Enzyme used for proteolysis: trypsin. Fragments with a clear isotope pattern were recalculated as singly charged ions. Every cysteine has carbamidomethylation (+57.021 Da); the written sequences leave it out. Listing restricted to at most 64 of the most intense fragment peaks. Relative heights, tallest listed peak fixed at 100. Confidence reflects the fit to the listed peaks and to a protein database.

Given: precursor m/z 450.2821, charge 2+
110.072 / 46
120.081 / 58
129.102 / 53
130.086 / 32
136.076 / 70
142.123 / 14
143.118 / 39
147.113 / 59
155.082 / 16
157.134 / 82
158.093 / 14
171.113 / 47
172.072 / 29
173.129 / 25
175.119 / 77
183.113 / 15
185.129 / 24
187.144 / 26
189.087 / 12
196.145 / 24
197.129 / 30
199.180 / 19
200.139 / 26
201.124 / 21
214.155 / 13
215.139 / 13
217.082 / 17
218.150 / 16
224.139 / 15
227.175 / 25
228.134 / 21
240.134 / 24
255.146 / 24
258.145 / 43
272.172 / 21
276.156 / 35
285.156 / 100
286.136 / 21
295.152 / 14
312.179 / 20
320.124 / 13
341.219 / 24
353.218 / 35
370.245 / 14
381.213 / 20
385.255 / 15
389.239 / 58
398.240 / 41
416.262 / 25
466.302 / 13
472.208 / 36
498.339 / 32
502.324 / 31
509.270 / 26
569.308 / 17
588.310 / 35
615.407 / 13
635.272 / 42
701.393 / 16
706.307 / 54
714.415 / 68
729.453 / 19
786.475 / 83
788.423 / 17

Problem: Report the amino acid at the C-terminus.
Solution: Lysine, symbol K.

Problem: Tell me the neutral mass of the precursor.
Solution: It comes to 898.550 Da, via (m/z − 1.00728) × 2.

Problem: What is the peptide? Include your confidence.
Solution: IGNLLLEK
Probability: 99%

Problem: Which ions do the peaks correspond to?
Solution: 147.11 is y1 +K; 276.16 is y2 +E; 389.24 is y3 +L; 502.32 is y4 +L; 615.41 is y5 +L; 729.45 is y6 +N; 786.48 is y7 +G; 171.11 is b2 +IG; 285.16 is b3 +N; 398.24 is b4 +L; 129.10 is y1-H2O; 130.09 is y1-NH3; 258.15 is y2-H2O; 381.21 is b4-NH3; 143.12 is a2; 370.25 is a4; 341.22 is internal NLL

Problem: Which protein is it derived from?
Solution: Disco-interacting protein 2 isoform X1 (LOC118267499, A0A9R0EJD1, Spodoptera frugiperda), residues 1037 to 1044 (not unique: other genes encoding it, 2).

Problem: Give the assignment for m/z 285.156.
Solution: m/z 285.156 is identified as b3, representing the first 3 residues (IGN), charge 1+.